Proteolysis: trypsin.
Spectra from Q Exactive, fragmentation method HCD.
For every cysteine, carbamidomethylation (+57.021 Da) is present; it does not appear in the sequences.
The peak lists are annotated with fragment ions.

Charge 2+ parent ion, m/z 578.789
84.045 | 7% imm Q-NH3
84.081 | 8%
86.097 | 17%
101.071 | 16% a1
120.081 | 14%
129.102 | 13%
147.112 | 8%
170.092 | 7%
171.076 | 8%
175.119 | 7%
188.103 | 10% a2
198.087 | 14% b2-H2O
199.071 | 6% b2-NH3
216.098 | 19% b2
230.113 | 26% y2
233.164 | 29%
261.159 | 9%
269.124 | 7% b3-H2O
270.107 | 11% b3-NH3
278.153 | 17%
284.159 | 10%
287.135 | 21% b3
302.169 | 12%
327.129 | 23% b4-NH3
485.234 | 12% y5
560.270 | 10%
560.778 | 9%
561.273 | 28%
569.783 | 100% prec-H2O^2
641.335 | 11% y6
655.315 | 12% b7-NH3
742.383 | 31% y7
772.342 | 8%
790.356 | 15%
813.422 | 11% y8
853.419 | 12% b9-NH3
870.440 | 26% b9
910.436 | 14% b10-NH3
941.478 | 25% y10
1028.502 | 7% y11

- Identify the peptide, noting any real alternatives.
  QSAGATRPTGPN
Confidence in the match: 0.99

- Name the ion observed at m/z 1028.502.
  m/z 1028.502 is identified as y11, representing the last 11 residues (SAGATRPTGPN), charge 1+.

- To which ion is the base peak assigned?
  m/z 569.783, ion prec-H2O^2, the whole peptide after loss of water.

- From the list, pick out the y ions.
  y2, y5, y6, y7, y8, y10 and y11.

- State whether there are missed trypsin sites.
  None.